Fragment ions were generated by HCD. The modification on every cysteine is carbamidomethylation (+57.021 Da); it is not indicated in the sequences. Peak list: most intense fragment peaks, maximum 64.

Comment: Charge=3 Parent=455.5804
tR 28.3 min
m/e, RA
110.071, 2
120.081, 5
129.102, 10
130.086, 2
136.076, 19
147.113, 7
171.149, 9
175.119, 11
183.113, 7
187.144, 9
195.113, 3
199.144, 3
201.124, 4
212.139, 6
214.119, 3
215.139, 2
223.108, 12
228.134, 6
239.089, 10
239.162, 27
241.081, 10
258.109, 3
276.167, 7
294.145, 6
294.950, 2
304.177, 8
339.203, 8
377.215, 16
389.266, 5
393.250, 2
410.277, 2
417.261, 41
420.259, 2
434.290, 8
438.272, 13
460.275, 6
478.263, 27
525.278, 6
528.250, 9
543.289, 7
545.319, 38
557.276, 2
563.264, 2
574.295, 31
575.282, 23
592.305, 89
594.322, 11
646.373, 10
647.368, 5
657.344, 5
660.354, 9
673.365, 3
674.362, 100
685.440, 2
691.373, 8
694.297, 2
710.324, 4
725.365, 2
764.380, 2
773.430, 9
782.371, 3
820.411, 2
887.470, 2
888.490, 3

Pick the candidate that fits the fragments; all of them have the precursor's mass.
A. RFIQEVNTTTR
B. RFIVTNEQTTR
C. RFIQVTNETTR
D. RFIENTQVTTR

Option A: RFIQEVNTTTR.

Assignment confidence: 99%
Fragment matches:
120.081  immonium F
175.119  y1
214.119  internal VN
258.109  internal QE
276.167  y2
304.177  b2
377.215  y3
389.266  a3
417.261  b3
478.263  y4
545.319  b4
574.295  y5-H2O
575.282  y5-NH3
592.305  y5
673.365  y6-H2O
674.362  b5
691.373  y6
773.430  b6
820.411  y7
887.470  b7